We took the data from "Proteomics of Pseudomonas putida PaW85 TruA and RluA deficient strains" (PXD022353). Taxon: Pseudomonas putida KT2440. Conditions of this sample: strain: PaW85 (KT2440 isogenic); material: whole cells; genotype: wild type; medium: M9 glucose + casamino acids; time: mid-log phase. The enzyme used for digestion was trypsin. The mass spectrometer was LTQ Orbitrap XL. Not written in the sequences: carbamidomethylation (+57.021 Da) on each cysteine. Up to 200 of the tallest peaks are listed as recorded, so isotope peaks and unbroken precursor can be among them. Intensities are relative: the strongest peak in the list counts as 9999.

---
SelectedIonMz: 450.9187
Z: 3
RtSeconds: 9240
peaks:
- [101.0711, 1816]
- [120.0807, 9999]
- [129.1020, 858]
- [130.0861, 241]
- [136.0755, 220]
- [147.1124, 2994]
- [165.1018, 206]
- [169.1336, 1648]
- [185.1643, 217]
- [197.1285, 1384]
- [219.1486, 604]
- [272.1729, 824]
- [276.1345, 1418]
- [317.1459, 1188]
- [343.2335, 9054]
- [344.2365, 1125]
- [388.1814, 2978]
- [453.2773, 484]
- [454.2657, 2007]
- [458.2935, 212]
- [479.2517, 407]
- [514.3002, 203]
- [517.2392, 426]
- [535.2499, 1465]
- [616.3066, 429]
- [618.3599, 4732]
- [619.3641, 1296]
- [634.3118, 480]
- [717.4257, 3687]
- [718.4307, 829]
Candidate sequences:
1. TSQAFVVFQPVK, probability 99%
PTMs: none
Calculated mass: 1349.7343 Da
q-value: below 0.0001
Precursor neutral mass: 1349.734 Da
Marked peaks: 147.1124: y1; 343.2335: y3; 618.3599: y5; 717.4257: y6; 317.1459: b3; 388.1814: b4; 535.2499: b5; 634.3118: b6; 129.1020: y1-H2O; 130.0861: y1-NH3; 453.2773: y4-H2O; 454.2657: y4-NH3; 517.2392: b5-H2O; 616.3066: b6-H2O; 169.1336: internal-PV-CO; 197.1285: internal-PV; 276.1345: internal-FQ; 101.0711: Imm-Q; 120.0807: Imm-F; 344.2365: y3 iso1; 619.3641: y5 iso1; 718.4307: y6 iso1